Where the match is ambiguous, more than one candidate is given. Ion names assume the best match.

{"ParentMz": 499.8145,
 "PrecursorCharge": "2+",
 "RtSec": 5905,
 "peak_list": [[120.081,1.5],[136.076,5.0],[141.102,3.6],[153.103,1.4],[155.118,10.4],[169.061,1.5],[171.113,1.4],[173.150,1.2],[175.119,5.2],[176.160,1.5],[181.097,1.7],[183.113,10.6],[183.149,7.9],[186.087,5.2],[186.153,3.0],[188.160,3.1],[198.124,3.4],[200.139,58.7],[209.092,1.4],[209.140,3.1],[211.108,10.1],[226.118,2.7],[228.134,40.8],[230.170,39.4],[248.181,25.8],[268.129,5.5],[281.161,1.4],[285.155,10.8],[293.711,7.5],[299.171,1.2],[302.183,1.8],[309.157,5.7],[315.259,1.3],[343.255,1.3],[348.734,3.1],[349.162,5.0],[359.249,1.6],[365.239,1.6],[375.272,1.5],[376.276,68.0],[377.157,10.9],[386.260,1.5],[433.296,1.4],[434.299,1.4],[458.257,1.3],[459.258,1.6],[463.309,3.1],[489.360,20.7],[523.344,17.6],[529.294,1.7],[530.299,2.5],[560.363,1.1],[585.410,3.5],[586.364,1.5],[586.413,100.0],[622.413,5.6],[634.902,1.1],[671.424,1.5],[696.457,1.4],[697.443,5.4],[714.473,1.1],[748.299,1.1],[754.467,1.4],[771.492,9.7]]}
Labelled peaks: 376.28 -> y1; 489.36 -> y2; 586.41 -> y3; 714.47 -> y4; 771.49 -> y5; 228.13 -> b2; 285.16 -> b3; 359.25 -> y1-NH3; 696.46 -> y4-H2O; 697.44 -> y4-NH3; 754.47 -> y5-NH3; 211.11 -> b2-NH3; 268.13 -> b3-NH3; 200.14 -> a2; 171.11 -> int(LG); 186.09 -> int(GQ); 198.12 -> int(QP-CO); 226.12 -> int(QP); 299.17 -> int(LGQ); 230.17 -> tag ion
Ranked matches:
* NLGQPIK(tmt): 98%
PTMs: a TMT 6/10/11-plex tag on K7
Elemental formula: C42[13C]4H80N11[15N]O12
Matched intensity: 69%
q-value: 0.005
Protein: Heat shock 70 kDa protein 4 (HSPA4, P34932)
Organism: Homo sapiens
Neutral mass: 997.614 Da
Order taken from the database: N1-L2

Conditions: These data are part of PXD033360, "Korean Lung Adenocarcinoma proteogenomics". The sample material stems from Homo sapiens. Protein digestion was performed with trypsin. MS instrument: Q Exactive | fragmentation: HCD.